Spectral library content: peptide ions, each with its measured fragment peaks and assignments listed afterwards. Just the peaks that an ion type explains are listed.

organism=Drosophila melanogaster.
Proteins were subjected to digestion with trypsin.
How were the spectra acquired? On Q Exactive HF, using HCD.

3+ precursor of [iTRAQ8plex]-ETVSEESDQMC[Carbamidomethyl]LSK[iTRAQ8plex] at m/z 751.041
101.07 368 immonium Q
102.05 539 immonium E
104.05 314 immonium M
133.04 316 immonium C(cam)
305.21 461 cleaved tag
434.25 547 b1
451.31 999 y1
535.29 255 b2
538.34 850 y2
616.35 168 b3-H2O
634.36 453 b3
651.42 344 y3
721.39 179 b4
811.45 239 y4
979.48 179 b6
1181.53 213 b8
How sure: very high

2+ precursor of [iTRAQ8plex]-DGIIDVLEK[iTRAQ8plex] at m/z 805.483
102.06 124 immonium E
305.21 551 cleaved tag
420.24 999 b1
451.31 915 y1
477.26 534 b2
562.34 324 a3
580.35 109 y2
590.34 515 b3
693.44 196 y3
703.43 120 b4
792.50 118 y4
818.45 748 b5
917.52 425 b6
1030.59 110 b7
How sure: very high

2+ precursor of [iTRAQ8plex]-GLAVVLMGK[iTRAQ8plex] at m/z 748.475
305.21 772 cleaved tag
362.23 909 b1
447.32 351 a2
451.31 999 y1
475.31 627 b2
546.35 806 b3
645.42 634 b4
744.48 387 b5
How sure: very high

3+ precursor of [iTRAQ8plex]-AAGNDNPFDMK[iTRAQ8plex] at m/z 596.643
104.05 202 immonium M
305.21 438 cleaved tag
376.25 504 b1
447.28 229 b2
451.31 999 y1
504.31 72 b3
582.35 288 y2
697.38 217 y3
733.38 95 b5
847.41 330 b6
How sure: very high

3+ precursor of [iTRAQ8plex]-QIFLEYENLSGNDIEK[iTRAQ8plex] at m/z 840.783
102.06 301 immonium E
136.08 999 immonium Y
145.06 34 SG internal
200.14 139 NL-CO internal
201.12 75 LS internal
226.08 92 EN-H2O internal
228.13 92 NL internal
233.16 39 IF-CO internal
243.13 103 LE internal
244.09 111 EN internal
261.16 67 IF internal
265.12 112 EY-CO internal
275.10 66 EY-H2O internal
293.11 188 EY internal
305.21 183 cleaved tag
405.27 61 a1
407.15 71 YEN internal
433.27 695 b1
451.32 523 y1
518.35 71 a2
546.35 559 b2
562.34 108 y2-H2O
580.36 380 y2
665.42 67 a3
693.42 647 b3
806.50 346 b4
808.47 153 y4
935.55 556 b5
1227.65 129 b7
1341.69 97 b8
How sure: very high

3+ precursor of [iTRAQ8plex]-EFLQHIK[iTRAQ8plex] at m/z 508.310
101.07 174 immonium Q
102.05 104 immonium E
110.07 999 immonium H
305.21 40 cleaved tag
434.25 223 b1
451.31 261 y1
564.40 81 y2
581.32 208 b2
694.39 38 b3
822.45 88 b4
How sure: very high